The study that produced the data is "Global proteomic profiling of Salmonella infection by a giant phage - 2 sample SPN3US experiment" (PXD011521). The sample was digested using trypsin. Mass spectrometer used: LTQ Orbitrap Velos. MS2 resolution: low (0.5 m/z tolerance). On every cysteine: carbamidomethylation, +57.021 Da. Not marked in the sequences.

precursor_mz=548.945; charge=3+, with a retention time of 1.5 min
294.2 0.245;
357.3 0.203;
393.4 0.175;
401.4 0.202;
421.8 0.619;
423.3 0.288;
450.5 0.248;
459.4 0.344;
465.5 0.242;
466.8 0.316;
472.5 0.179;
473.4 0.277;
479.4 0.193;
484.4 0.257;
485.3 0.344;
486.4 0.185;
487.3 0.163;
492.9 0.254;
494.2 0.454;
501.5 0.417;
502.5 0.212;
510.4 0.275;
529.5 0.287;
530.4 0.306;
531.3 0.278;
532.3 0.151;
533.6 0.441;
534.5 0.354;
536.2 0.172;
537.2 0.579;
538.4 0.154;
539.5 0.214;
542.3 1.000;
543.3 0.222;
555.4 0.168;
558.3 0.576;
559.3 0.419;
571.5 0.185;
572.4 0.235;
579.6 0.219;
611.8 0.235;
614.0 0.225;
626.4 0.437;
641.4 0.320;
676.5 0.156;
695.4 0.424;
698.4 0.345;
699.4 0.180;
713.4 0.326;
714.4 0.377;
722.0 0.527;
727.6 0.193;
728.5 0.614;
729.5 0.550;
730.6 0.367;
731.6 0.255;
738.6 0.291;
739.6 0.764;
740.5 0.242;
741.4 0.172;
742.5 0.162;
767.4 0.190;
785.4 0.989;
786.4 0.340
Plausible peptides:
- LADAIAASFGSFAEFK, 99%
Formula: C77H113N17O23 | Calculated monoisotopic mass: 1643.8195 Da | Intensity explained: 31% | Cleavages seen: 10 of 15
Peak assignments: {"294.2": "y2", "357.3": "b8++", "393.4": "y7++", "423.3": "y3", "459.4": "b10++", "466.8": "y8++", "484.4": "b5", "494.2": "y4", "510.4": "y9++", "555.4": "b6", "611.8": "b13++", "626.4": "b7", "641.4": "y5", "676.5": "b14++", "713.4": "b8", "728.5": "y6", "767.4": "y7-H2O", "785.4": "y7", "786.4": "y7 13C"}